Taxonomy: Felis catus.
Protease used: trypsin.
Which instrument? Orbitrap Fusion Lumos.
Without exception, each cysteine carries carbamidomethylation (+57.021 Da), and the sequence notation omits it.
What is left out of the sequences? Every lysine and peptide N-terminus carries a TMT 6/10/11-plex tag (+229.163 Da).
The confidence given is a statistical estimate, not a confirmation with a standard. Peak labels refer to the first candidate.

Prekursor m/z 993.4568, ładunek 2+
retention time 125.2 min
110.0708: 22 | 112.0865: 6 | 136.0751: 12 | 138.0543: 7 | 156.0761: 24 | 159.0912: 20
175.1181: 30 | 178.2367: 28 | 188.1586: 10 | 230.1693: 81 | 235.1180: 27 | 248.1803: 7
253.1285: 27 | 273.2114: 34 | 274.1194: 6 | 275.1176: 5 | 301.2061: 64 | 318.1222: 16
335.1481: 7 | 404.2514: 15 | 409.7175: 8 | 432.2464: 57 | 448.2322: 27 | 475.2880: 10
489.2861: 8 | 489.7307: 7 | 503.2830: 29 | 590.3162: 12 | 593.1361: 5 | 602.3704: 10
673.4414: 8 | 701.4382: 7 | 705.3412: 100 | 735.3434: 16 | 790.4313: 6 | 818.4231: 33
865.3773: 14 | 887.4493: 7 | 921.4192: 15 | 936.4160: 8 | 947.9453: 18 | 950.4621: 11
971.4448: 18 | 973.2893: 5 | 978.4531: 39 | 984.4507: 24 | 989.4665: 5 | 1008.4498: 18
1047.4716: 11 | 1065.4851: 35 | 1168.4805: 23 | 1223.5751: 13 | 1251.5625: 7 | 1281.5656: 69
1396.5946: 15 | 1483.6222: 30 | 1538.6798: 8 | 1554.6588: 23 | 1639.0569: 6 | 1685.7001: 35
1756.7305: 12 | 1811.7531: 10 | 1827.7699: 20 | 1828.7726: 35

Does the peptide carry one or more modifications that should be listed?
No, none to report.

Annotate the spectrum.
  175.1181 y1
  335.1481 y2
  448.2322 y3
  735.3434 y6
  921.4192 y7
  1008.4498 y8
  1168.4805 y9
  1281.5656 y10
  1396.5946 y11
  1483.6222 y12
  1554.6588 y13
  1685.7001 y14
  301.2061 b1
  432.2464 b2
  503.2830 b3
  590.3162 b4
  705.3412 b5
  818.4231 b6
  978.4531 b7
  1065.4851 b8
  1251.5625 b9
  1538.6798 b12
  318.1222 y2-NH3
  1047.4716 b8-H2O
  273.2114 a1
  404.2514 a2
  475.2880 a3
  790.4313 a6
  950.4621 a7
  1223.5751 a9
  984.4507 precursor-H2O(2+)
  274.1194 int(LC)
  112.0865 imm(R-NH3)
  159.0912 imm(W)
  230.1693 cleaved tag

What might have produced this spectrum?
AMASDLCSWGTELCR (almost certain)

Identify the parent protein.
Acyl-coenzyme A oxidase (ACOX2, A0ABI7YSE2), residues 395 to 409.

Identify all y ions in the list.
y1, y2, y3, y6, y7, y8, y9, y10, y11, y12, y13 and y14.